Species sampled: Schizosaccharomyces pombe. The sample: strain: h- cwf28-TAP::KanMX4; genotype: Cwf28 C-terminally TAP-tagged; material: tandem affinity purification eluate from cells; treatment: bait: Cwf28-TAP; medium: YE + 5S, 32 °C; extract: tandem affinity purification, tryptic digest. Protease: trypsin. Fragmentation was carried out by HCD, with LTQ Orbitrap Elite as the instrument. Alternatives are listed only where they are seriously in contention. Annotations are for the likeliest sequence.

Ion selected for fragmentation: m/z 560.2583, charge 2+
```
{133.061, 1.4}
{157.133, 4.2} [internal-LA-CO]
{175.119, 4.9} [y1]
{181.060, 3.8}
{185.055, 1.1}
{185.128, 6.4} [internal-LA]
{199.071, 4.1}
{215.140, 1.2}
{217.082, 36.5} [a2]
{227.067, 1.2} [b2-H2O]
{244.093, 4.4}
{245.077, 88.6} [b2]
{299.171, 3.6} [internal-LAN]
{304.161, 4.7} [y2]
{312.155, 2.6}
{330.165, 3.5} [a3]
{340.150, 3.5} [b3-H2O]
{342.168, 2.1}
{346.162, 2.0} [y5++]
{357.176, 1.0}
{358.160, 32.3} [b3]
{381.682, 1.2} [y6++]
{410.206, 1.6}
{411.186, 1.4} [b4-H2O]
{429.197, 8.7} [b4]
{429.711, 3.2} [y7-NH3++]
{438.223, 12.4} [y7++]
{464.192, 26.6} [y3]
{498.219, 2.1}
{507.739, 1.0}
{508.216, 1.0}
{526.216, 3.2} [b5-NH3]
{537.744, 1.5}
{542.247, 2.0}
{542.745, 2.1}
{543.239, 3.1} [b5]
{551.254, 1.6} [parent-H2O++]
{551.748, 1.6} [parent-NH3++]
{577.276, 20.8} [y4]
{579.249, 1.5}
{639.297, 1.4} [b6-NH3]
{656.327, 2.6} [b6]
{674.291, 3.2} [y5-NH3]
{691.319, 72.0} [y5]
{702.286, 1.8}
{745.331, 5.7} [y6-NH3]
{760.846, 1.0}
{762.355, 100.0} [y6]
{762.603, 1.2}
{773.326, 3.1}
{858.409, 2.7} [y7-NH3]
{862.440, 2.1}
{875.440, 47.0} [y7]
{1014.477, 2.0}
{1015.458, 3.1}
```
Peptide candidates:
1) DQ[Deamidated]LANLC[Carbamidomethyl]ER - 98%
Chemical formula: C44H74N14O18S; Backbone bonds with an ion: 7 of 8; Protein match: Pre-mRNA-splicing factor ATP-dependent RNA helicase-like protein cdc28 (cdc28, Q10752); Location: 935-943; Protein's organism: Schizosaccharomyces pombe; Order taken from the database: D1-Q2